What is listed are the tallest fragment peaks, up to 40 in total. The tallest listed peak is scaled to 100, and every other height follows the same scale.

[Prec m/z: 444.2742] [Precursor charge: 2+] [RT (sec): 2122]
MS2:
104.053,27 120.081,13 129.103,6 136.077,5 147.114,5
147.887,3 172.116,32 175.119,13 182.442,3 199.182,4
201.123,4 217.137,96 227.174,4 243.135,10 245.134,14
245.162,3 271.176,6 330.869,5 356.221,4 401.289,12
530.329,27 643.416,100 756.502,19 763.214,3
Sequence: MILEILR
Conf.: fair
Other candidates: MLLEILR (speculative)
Leucine and isoleucine cannot be told apart here.
Neutral mass: 886.534 Da
Explained peaks under the best match: 104.053 = imm. M; 175.119 = y1; 199.182 = int IL-28; 217.137 = a2; 227.174 = int IL; 243.135 = int LE; 245.134 = b2; 271.176 = y2-17; 356.221 = int ILE; 401.289 = y3; 530.329 = y4; 643.416 = y5; 756.502 = y6

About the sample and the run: Conditions of this sample: organism: Plasmodium falciparum; strain: NF54; extract: streptavidin pull-down of biotinylated proteins; method: nanoLC-MS/MS Orbitrap Exploris 480 DDA positive mode. The enzyme used for digestion was trypsin. Note that fragmentation was by HCD.